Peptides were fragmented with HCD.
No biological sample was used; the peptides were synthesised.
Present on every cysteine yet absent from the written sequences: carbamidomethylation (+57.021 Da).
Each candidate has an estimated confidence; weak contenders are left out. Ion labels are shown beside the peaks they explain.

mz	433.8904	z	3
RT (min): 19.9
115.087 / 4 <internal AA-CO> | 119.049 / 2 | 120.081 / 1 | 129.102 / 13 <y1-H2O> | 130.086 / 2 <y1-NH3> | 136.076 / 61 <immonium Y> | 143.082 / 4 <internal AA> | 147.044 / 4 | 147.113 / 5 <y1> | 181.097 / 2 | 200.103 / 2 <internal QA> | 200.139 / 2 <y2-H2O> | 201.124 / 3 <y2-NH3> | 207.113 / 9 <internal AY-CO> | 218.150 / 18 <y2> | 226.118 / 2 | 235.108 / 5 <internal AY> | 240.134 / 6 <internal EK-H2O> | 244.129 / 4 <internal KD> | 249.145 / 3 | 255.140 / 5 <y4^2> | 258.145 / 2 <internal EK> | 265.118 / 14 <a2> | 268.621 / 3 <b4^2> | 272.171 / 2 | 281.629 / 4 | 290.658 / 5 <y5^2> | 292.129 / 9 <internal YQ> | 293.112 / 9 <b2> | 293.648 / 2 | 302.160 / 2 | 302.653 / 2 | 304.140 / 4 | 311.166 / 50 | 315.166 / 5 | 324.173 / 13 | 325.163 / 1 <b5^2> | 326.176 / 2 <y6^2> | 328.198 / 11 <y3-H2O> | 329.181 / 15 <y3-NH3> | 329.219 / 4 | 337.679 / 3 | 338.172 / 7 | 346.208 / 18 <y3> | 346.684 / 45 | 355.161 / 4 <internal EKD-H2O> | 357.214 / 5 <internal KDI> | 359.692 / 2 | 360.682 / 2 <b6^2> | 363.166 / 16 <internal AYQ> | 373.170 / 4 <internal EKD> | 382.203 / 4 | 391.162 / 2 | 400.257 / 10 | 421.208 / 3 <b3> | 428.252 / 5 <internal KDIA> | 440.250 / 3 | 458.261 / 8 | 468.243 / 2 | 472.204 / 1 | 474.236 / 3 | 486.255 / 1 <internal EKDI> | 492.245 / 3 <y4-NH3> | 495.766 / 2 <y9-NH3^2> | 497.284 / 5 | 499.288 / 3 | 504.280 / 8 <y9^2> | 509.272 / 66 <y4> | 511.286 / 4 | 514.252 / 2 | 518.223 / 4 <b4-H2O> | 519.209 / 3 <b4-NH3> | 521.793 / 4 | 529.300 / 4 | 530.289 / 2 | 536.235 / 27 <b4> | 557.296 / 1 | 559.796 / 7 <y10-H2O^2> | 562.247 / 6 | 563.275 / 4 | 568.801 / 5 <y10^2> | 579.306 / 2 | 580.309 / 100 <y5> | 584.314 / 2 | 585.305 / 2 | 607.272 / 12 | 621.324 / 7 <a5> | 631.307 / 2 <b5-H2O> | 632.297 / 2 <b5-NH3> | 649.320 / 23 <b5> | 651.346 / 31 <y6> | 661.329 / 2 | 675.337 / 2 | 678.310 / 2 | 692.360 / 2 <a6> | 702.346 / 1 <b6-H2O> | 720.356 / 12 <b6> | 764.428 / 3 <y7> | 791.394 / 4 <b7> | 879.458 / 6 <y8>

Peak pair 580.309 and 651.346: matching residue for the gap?
A residue mass of 71.037, that of alanine (A), matches the observed gap of 71.037.

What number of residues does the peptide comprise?
Peptide length = 11 residues.

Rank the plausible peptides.
YEKDIAAYQAK
P(correct): 0.99

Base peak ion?
m/z 580.309, ion y5, the last 5 residues (AYQAK), charge 1+.

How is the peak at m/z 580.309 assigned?
The peak at m/z 580.309 is the ion y5, which here means the last 5 residues (AYQAK), charge 1+.